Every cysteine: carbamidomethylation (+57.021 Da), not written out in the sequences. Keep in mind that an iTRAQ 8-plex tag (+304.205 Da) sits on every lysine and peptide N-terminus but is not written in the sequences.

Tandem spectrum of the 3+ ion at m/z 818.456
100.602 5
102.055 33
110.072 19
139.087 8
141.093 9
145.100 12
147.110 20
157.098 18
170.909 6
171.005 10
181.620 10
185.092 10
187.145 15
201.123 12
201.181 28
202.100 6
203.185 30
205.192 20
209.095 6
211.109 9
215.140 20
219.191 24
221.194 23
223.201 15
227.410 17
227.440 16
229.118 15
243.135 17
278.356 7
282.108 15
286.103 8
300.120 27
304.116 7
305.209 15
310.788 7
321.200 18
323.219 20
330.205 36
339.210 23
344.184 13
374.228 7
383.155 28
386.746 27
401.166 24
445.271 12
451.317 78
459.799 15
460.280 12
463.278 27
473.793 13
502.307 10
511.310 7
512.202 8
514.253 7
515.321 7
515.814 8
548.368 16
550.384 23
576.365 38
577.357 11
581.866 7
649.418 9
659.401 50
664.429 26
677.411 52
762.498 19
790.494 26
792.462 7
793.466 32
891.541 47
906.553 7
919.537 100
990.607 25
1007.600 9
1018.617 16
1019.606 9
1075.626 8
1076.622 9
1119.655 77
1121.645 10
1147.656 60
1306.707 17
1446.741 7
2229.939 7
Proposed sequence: no confident match
Observed mass: 2452.346 Da

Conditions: The sample was sourced from Capra hircus. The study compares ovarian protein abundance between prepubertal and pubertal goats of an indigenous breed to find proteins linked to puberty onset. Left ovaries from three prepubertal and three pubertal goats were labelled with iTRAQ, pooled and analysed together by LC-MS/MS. Sample details: strain: Anhui white goat; material: ovary; itraq mix: prepubertal and pubertal ovaries. Proteolysis: trypsin. Spectra from Q Exactive HF.